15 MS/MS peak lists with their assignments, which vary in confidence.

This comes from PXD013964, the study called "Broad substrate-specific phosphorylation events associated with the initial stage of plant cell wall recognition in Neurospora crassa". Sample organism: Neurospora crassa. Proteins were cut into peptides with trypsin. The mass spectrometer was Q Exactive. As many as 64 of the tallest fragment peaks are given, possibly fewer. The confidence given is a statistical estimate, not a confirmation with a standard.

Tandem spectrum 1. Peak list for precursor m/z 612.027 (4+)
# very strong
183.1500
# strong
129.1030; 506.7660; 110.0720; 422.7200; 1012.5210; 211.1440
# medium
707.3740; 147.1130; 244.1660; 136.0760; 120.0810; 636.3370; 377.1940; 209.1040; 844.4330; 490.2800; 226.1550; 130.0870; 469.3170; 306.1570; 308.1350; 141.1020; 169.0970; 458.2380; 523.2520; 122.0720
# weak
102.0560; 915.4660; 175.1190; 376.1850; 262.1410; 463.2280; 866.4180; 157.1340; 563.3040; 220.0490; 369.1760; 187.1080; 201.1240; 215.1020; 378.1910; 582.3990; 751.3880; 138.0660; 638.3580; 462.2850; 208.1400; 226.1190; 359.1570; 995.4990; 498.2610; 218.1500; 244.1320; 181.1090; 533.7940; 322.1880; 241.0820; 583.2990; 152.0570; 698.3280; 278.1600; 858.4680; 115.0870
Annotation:
b2++: 129.1030
y1: 147.1130
y2: 244.1660
imm Y: 136.0760
y2-H2O: 226.1550
y1-NH3: 130.0870
y4: 469.3170
imm E: 102.0560
y5: 582.3990
b4++: 244.1320
Rank 1: KKDDDY(+79.97)AEEDSDEELLPKPK picked at isotope +1 (confidence 45%); alternatively KKDDDYAEEDS(+79.97)DEELLPKPK picked at isotope +1 (confidence 25%); alternatively another sequence or form (confidence 30%)
Precursor neutral mass: 2444.079 Da (M+1 peak)

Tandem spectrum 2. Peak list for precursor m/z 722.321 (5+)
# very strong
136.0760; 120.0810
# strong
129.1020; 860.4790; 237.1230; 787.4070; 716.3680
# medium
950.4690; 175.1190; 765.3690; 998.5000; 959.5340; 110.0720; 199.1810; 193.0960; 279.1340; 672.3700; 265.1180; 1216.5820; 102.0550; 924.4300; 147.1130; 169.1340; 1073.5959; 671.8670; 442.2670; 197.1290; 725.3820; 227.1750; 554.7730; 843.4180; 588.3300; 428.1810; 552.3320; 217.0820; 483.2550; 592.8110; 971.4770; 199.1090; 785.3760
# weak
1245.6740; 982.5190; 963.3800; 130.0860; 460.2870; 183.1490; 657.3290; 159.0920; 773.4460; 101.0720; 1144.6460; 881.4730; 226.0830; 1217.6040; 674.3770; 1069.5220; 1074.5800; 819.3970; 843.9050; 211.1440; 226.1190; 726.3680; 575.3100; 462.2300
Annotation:
imm Y: 136.0760
imm F: 120.0810
y1-H2O: 129.1020
a2: 237.1230
imm H: 110.0720
b2: 265.1180
imm E: 102.0550
y15++: 924.4300
y1: 147.1130
b3: 428.1810
y1-NH3: 130.0860
imm W: 159.0920
imm Q: 101.0720
y6: 819.3970
Rank 1: TYYYQNESGYGGDFIYDHAEGDKINWKEDK picked at isotope +2 (confidence 30%); alternatively TYYYQN(+0.98)ESGYGGDFIYDHAEGDKINWKEDK picked at isotope +1 (confidence 20%); alternatively TYYYQ(+0.98)NESGYGGDFIYDHAEGDKINWKEDK picked at isotope +1 (confidence 5%); alternatively another sequence or form (confidence 45%)
Precursor neutral mass: 3606.569 Da (M+2 peak)

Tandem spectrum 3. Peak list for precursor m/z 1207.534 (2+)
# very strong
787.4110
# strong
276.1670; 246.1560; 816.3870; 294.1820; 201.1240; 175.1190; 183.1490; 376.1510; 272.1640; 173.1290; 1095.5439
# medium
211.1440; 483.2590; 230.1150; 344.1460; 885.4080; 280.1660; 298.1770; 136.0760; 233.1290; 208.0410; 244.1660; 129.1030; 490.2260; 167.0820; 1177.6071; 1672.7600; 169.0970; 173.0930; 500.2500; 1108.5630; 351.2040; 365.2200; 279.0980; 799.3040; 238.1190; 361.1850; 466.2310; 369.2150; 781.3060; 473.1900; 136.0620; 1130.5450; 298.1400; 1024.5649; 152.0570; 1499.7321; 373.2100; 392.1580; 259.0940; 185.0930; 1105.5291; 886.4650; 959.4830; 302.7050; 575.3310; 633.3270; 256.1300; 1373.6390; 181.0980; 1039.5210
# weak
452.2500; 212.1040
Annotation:
y2: 246.1560
y7: 816.3870
b2: 201.1240
y1: 175.1190
b3: 272.1640
a2: 173.1290
y10-H3PO4: 1095.5439
internal-PLSAN: 483.2590
y8-H3PO4: 885.4080
internal-PLS-H2O: 280.1660
internal-PLS: 298.1770
a3: 244.1660
y4: 490.2260
y3: 361.1850
internal-PLSA: 369.2150
b15-H3PO4: 1499.7321
b4: 373.2100
b5-H2O: 452.2500
Rank 1: SIATPLSANPTS(+79.97)PIS(+79.97)PTQEDAR picked at isotope +1 (confidence 65%); alternatively SIATPLSANPT(+79.97)SPIS(+79.97)PTQEDAR picked at isotope +1 (confidence 15%); alternatively another sequence or form (confidence 20%)
Precursor neutral mass: 2413.053 Da (M+1 peak)

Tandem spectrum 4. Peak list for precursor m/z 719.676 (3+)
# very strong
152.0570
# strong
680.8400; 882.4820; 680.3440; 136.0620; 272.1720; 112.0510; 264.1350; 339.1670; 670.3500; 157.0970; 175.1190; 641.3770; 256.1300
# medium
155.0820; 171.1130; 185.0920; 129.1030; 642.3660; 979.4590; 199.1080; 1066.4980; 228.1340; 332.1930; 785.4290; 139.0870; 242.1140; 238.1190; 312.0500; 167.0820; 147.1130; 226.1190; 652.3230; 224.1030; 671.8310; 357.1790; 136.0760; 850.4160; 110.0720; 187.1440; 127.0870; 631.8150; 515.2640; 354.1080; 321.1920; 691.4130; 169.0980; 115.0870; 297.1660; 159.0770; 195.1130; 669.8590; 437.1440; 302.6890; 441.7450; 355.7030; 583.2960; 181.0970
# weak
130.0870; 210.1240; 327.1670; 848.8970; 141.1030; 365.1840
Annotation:
y9: 882.4820
b6: 680.3440
internal-PGSP: 339.1670
y1: 175.1190
y6: 641.3770
internal-TPG: 256.1300
a2: 171.1130
y18++: 979.4590
b2: 199.1080
y8: 785.4290
internal-PGS: 242.1140
internal-TPG-H2O: 238.1190
internal-PGA: 226.1190
internal-PGS-H2O: 224.1030
b8-H3PO4: 850.4160
y6++: 321.1920
y9++: 441.7450
y7-H2O++: 355.7030
b5: 583.2960
b2-H2O: 181.0970
internal-PQT: 327.1670
Rank 1: TPNNRPT(+79.97)SPQTPGSPGALQR picked at isotope +1 (confidence 90%)
Backbone bonds with an ion: 7 of 19
Precursor neutral mass: 2156.006 Da (M+1 peak)

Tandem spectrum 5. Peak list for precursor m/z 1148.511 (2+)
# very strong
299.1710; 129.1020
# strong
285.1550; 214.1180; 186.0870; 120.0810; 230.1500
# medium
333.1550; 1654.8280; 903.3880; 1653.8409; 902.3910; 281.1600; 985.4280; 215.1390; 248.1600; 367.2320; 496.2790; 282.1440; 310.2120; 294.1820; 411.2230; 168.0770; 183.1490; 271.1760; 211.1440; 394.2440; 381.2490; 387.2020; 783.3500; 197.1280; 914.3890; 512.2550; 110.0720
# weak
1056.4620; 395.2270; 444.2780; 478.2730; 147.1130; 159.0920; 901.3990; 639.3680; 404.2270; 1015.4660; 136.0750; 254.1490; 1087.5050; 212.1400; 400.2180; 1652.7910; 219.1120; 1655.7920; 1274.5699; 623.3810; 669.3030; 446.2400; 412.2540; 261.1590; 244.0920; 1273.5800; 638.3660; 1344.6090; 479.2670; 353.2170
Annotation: nothing assigned
Rank 1: unassigned
Precursor neutral mass: 2295.007 Da

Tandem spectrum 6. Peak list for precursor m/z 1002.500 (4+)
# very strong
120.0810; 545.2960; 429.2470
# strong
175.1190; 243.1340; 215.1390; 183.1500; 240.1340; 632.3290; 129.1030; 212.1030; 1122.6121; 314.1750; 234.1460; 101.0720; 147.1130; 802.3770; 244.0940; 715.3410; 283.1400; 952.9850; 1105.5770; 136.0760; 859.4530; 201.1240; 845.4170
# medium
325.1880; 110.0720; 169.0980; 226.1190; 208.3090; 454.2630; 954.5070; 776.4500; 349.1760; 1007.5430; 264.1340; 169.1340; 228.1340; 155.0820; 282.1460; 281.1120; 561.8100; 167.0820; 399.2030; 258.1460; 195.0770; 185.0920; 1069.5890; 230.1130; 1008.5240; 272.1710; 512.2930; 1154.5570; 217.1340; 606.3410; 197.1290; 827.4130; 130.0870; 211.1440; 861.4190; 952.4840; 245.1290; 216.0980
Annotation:
y5: 545.2960
b2: 243.1340
a2: 215.1390
internal-TGV-H2O: 240.1340
y6: 632.3290
y1-H2O: 129.1030
b3: 314.1750
y2: 234.1460
imm Q: 101.0720
y1: 147.1130
y22-H3PO4++: 1105.5770
y8: 859.4530
internal-PIN: 325.1880
imm H: 110.0720
y9-H2O: 954.5070
y3: 349.1760
internal-TGV: 258.1460
y10: 1069.5890
y20-H3PO4++: 1008.5240
y22++: 1154.5570
b8: 827.4130
y1-NH3: 130.0870
Rank 1: LEAATNNLTLNEAQTLPPS(+79.97)PHETGVVASPINISPVDSK picked at isotope +2 (confidence 30%); alternatively LEAATNNLTLN(+0.98)EAQTLPPS(+79.97)PHETGVVASPINISPVDSK picked at isotope +1 (confidence 20%); alternatively LEAATNNLTLNEAQTLPPSPHETGVVAS(+79.97)PINISPVDSK picked at isotope +2 (confidence 20%); alternatively LEAATN(+0.98)NLTLNEAQTLPPS(+79.97)PHETGVVASPINISPVDSK picked at isotope +1 (confidence 5%); alternatively another sequence or form (confidence 25%)
Precursor neutral mass: 4005.971 Da (M+2 peak)

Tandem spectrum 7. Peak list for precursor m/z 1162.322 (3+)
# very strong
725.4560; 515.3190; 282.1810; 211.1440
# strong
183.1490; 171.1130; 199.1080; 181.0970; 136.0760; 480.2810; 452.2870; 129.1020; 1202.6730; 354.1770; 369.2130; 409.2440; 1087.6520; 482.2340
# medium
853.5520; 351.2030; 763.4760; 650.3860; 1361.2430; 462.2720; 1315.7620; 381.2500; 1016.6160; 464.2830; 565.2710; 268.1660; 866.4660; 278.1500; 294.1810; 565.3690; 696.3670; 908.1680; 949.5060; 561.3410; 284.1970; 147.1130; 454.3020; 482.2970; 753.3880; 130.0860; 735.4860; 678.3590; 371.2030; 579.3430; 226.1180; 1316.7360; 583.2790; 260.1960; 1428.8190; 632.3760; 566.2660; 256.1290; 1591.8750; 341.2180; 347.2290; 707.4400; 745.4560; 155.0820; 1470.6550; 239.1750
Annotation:
y7: 725.4560
y5: 515.3190
internal-PLA: 282.1810
internal-LP: 211.1440
internal-LP-CO: 183.1490
b2: 171.1130
internal-PT: 199.1080
internal-PT-H2O: 181.0970
imm Y: 136.0760
internal-PTPLA: 480.2810
y1-H2O: 129.1020
y11: 1202.6730
internal-PGAQ: 354.1770
internal-GLPT: 369.2130
internal-LPTP: 409.2440
y10: 1087.6520
internal-PGAQQ: 482.2340
y8: 853.5520
b8: 763.4760
y25++: 1361.2430
y12: 1315.7620
b4: 381.2500
y9: 1016.6160
b5-H2O: 464.2830
internal-GLP: 268.1660
b6-H2O: 561.3410
b3: 284.1970
y1: 147.1130
a5: 454.3020
b5: 482.2970
y1-NH3: 130.0860
internal-APG: 226.1180
y2: 260.1960
internal-PAS: 256.1290
y30-H2O++: 1591.8750
y3: 347.2290
y7-H2O: 707.4400
b8-H2O: 745.4560
internal-PG: 155.0820
Rank 1: IGLPTPLAPGAQQTLGITYYLLDAYKPLPASIK picked at isotope +1 (confidence 98%)
Backbone bonds with an ion: 15 of 32
Precursor neutral mass: 3483.944 Da (M+1 peak)

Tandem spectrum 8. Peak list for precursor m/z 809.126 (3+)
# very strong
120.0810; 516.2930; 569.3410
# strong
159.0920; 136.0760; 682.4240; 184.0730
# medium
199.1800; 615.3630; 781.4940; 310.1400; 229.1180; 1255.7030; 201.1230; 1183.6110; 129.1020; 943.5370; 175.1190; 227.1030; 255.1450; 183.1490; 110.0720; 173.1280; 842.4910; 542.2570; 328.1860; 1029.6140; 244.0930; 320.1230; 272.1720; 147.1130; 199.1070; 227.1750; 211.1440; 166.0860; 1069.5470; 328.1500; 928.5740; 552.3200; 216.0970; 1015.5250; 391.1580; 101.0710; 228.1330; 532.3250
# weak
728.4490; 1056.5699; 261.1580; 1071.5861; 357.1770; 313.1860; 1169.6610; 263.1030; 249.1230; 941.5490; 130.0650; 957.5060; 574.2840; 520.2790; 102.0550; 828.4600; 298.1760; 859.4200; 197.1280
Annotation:
imm F: 120.0810
y5: 569.3410
y6: 682.4240
y7: 781.4940
internal-PET-H2O: 310.1400
b2: 229.1180
y11: 1255.7030
a2: 201.1230
y1: 175.1190
y9: 1029.6140
internal-PET: 328.1500
y8: 928.5740
y5-NH3: 552.3200
y4-NH3++: 228.1330
b10: 1056.5699
internal-PSK: 313.1860
b11: 1169.6610
b9: 957.5060
internal-PETFV: 574.2840
b10-NH3++: 520.2790
imm E: 102.0550
a3: 298.1760
Rank 1: LDPSKAPTFVLPETFVIPPLSR picked at isotope +1 (confidence 90%)
Backbone bonds with an ion: 10 of 21
Precursor neutral mass: 2424.356 Da (M+1 peak)

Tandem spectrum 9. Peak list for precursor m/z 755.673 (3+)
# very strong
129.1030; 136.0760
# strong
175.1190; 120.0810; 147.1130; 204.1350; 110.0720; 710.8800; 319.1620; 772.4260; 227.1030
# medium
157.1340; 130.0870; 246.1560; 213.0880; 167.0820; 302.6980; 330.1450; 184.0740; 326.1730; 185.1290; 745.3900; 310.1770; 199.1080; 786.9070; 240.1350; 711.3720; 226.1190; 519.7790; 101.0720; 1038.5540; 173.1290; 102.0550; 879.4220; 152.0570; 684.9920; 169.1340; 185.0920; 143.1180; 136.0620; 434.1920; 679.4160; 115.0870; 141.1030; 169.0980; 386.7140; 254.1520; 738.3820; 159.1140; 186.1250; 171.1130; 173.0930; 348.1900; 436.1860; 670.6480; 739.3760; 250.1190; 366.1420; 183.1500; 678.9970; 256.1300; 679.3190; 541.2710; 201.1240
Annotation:
y1-H2O: 129.1030
y1: 147.1130
y2: 204.1350
imm H: 110.0720
y3: 319.1620
a2: 157.1340
y1-NH3: 130.0870
b2: 185.1290
imm E: 102.0550
y4: 434.1920
b3-H3PO4: 254.1520
y2-H2O: 186.1250
Rank 1: IAS(+79.97)NGGDRPGLEHSATSVDDGK picked at isotope +2 (confidence 40%); alternatively IASNGGDRPGLEHS(+79.97)ATSVDDGK picked at isotope +2 (confidence 30%); alternatively IASNGGDRPGLEHSAT(+79.97)SVDDGK picked at isotope +2 (confidence 10%); alternatively IASNGGDRPGLEHSATS(+79.97)VDDGK picked at isotope +2 (confidence 5%)
Precursor neutral mass: 2263.997 Da (M+2 peak)

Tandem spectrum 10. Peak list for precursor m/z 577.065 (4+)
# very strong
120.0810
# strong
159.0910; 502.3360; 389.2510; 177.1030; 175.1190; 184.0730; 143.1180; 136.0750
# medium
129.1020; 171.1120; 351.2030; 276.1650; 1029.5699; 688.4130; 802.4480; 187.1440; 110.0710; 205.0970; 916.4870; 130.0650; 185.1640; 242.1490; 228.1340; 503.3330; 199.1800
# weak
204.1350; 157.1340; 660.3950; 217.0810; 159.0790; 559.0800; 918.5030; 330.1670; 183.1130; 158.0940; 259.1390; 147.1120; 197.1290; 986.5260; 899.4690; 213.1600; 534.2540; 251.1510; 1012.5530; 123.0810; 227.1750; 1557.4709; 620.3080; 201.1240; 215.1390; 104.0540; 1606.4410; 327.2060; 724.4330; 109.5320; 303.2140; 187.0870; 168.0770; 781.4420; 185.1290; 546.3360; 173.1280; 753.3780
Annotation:
imm F: 120.0810
imm W: 159.0910
y4: 502.3360
y3: 389.2510
a2: 177.1030
y1: 175.1190
internal-GL-CO: 143.1180
internal-GL: 171.1120
y2: 276.1650
y8: 1029.5699
y5: 688.4130
y6: 802.4480
internal-LT-CO: 187.1440
b2: 205.0970
y7: 916.4870
internal-VL-CO: 185.1640
internal-AGL: 242.1490
internal-LN: 228.1340
internal-LL-CO: 199.1800
internal-LA-CO: 157.1340
internal-TD: 217.0810
internal-TDL: 330.1670
y1-NH3: 158.0940
y2-NH3: 259.1390
internal-LT-H2O: 197.1290
y7-NH3: 899.4690
internal-VL: 213.1600
b5: 534.2540
y8-NH3: 1012.5530
internal-LL: 227.1750
internal-LT: 215.1390
b2-H2O: 187.0870
internal-LA: 185.1290
Rank 1: GFTDLLTDAGLAVLNNWLLTR picked at isotope +2 (confidence 99%)
Backbone bonds with an ion: 10 of 20
Precursor neutral mass: 2304.231 Da (M+2 peak)

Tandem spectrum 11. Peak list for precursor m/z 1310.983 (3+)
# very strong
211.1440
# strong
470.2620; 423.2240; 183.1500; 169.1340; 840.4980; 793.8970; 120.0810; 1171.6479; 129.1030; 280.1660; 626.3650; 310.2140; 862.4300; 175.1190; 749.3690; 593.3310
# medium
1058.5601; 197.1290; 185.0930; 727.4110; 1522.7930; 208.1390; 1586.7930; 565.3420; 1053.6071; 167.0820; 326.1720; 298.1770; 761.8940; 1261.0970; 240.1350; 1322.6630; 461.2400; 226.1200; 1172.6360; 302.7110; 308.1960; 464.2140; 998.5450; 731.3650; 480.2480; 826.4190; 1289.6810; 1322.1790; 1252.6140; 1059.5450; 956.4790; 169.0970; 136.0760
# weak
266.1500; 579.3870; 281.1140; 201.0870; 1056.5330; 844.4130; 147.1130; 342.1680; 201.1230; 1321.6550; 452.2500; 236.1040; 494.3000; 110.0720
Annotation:
b2: 211.1440
y4: 470.2620
internal-PPID: 423.2240
a2: 183.1500
y7: 840.4980
y14++: 793.8970
b11: 1171.6479
y1-H2O: 129.1030
internal-PSI-H2O: 280.1660
y5: 626.3650
b3: 310.2140
internal-PPIDGI: 593.3310
b10: 1058.5601
y6: 727.4110
y14-CH4SO: 1522.7930
y14: 1586.7930
y9: 1053.6071
internal-PID: 326.1720
internal-PSI: 298.1770
y14-CH4SO++: 761.8940
internal-PSIY: 461.2400
internal-LPP: 308.1960
internal-PPIDG: 480.2480
y17++: 956.4790
imm Y: 136.0760
y1: 147.1130
y4-H2O: 452.2500
b5: 494.3000
Rank 1: IPVPSIYSSNLPPIDGISS(+79.97)PVEPSSM(+15.99)DNVLTRPPEK picked at isotope +2 (confidence 70%); alternatively IPVPSIYSSNLPPIDGIS(+79.97)SPVEPSSM(+15.99)DNVLTRPPEK picked at isotope +2 (confidence 20%)
Precursor neutral mass: 3929.927 Da (M+2 peak)

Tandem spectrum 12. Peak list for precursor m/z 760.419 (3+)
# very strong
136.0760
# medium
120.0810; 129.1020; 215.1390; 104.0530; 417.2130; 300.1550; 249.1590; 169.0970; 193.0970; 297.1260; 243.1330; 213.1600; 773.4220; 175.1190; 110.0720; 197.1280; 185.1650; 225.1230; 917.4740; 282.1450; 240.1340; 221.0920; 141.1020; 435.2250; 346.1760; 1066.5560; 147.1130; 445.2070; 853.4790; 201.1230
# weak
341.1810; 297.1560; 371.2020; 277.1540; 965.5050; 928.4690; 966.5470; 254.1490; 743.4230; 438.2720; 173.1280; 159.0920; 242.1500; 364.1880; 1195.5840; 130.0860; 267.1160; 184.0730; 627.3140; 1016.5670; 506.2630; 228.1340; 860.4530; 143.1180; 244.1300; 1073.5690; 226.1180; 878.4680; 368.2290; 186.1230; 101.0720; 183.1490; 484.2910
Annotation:
y1-H2O: 129.1020
imm M: 104.0530
y7: 773.4220
y9: 917.4740
b23++: 1066.5560
y1: 147.1130
b9: 853.4790
b10: 966.5470
y1-NH3: 130.0860
y4: 506.2630
y8: 860.4530
y2-H2O: 244.1300
y11: 1073.5690
Rank 1: ETGKPLGGIIPAAGVGSPGLMLDK picked at isotope +1 (confidence 90%)
Backbone bonds with an ion: 8 of 23
Precursor neutral mass: 2278.235 Da (M+1 peak)

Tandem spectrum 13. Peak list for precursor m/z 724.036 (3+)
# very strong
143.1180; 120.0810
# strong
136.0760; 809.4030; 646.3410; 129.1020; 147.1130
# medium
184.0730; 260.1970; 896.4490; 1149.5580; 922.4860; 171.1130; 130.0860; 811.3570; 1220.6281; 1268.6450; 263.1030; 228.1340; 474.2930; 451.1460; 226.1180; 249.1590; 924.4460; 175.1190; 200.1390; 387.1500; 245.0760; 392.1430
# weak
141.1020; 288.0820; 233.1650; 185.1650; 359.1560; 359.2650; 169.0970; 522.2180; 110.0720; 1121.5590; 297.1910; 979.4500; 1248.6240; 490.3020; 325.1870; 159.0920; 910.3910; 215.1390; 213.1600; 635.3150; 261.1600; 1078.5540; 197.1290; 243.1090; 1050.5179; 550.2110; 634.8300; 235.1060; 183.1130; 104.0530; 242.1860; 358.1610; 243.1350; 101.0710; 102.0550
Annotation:
a2: 143.1180
imm F: 120.0810
imm Y: 136.0760
y7: 809.4030
y6: 646.3410
y1-H2O: 129.1020
y1: 147.1130
y2: 260.1970
a8: 896.4490
b11: 1149.5580
y8: 922.4860
b2: 171.1130
y1-NH3: 130.0860
b7: 811.3570
a12: 1220.6281
internal-LN: 228.1340
y4: 474.2930
internal-YGDD: 451.1460
internal-PAG: 226.1180
b8: 924.4460
internal-LN-CO: 200.1390
internal-GDDV: 387.1500
internal-PA-CO: 141.1020
internal-GDD: 288.0820
internal-IF-CO: 233.1650
internal-VL-CO: 185.1650
y3: 359.2650
internal-PA: 169.0970
a11: 1121.5590
b12: 1248.6240
internal-NLP: 325.1870
internal-EL-CO: 215.1390
internal-VL: 213.1600
internal-IF: 261.1600
y2-H2O: 242.1860
internal-EL: 243.1350
imm E: 102.0550
Rank 1: GIFDELNLPAGVLYGDDVLK + a sodium ion in place of a proton (+21.982 Da) (site open) (confidence 90%)
Precursor neutral mass: 2169.086 Da

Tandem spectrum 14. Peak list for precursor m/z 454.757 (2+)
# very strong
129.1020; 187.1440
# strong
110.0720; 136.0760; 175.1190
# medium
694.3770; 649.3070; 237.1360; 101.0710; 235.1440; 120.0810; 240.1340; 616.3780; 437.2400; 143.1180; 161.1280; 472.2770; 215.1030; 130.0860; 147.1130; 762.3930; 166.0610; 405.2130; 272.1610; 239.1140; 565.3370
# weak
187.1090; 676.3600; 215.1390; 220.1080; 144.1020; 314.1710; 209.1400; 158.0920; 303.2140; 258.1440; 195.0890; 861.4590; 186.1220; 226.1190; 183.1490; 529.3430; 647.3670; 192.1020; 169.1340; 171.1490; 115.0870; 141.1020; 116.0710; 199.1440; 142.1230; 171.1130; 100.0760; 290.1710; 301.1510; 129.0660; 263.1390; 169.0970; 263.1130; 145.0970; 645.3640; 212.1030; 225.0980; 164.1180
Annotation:
y1-H2O: 129.1020
a2: 187.1440
y5: 694.3770
imm F: 120.0810
y3: 437.2400
b4: 472.2770
y1-NH3: 130.0860
y1: 147.1130
internal-EKF: 405.2130
y2-H2O: 272.1610
y4: 565.3370
y5-H2O: 676.3600
b2: 215.1390
y2: 290.1710
Rank 1: TIEKFE(+14.02)K (confidence 90%)
Backbone bonds with an ion: 5 of 6
Precursor neutral mass: 907.499 Da

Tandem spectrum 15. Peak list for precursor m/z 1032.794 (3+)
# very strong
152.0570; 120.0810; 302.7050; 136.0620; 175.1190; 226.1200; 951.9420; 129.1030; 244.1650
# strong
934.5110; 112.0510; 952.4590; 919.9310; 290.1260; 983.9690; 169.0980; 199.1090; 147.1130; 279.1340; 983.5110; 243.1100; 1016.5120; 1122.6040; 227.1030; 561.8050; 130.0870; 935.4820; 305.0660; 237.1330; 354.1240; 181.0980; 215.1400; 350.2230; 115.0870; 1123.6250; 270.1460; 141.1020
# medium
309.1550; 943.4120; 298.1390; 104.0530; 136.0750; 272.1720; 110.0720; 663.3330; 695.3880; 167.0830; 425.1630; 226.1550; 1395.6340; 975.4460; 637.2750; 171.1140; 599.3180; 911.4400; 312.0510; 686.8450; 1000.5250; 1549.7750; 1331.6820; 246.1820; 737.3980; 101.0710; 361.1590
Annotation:
y1-H2O: 129.1030
y1: 147.1130
y9: 1016.5120
y1-NH3: 130.0870
a2: 215.1400
imm M: 104.0530
y12++: 686.8450
y2: 246.1820
imm Q: 101.0710
Rank 1: LEDDGPTSAPTPATMGT(+79.97)PQMPQM(+15.99)NGVQVK picked at isotope +2 (confidence 15%); alternatively LEDDGPTSAPT(+79.97)PATMGTPQMPQM(+15.99)NGVQVK picked at isotope +2 (confidence 10%); alternatively LEDDGPTS(+79.97)APTPATMGTPQMPQM(+15.99)NGVQVK picked at isotope +2 (confidence 5%); alternatively LEDDGPTSAPTPAT(+79.97)MGTPQMPQM(+15.99)NGVQVK picked at isotope +2 (confidence 5%); alternatively another sequence or form (confidence 65%)
Precursor neutral mass: 3095.360 Da (M+2 peak)